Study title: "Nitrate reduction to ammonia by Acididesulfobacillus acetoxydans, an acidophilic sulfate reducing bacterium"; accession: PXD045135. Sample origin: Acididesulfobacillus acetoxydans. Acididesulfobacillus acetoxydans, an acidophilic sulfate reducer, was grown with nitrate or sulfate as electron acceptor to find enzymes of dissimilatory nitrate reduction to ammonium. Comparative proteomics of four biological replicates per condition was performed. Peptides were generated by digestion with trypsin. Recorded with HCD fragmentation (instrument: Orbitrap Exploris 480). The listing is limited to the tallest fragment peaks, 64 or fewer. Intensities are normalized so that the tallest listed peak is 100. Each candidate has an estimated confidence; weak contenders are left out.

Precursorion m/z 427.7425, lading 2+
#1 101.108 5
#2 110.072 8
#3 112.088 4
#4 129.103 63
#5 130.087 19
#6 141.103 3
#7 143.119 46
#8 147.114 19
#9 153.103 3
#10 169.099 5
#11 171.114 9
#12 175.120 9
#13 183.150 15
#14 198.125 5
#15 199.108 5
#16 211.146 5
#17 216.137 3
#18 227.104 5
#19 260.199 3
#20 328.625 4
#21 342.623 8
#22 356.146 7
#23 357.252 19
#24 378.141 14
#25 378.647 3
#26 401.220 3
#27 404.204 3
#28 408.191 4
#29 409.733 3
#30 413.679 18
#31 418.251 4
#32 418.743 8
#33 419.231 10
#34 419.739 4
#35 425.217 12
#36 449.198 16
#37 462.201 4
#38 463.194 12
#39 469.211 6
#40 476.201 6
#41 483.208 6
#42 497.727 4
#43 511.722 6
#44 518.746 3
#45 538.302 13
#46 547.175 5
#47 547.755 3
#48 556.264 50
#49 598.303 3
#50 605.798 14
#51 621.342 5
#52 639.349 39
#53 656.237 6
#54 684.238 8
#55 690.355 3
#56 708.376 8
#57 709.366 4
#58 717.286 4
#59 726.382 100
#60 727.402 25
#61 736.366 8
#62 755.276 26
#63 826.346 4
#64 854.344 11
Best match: KSTISYR
Posterior probability: 99%
Monoisotopic mass: 853.4658 Da | Precursor error: +5.5 ppm | Matched intensity: 29% | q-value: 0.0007 | Order not shown by the fragments: S5-Y6
Peak identities:
726.382: y6
639.349: y5
538.302: y4
425.217: y3
419.231: prec-NH3++
175.120: y1
708.376: y6-H2O
198.125: b2-H2O
199.108: b2-NH3
621.342: y5-H2O
101.108: a1
408.191: y3-NH3
112.088: imm. R-NH3
216.137: b2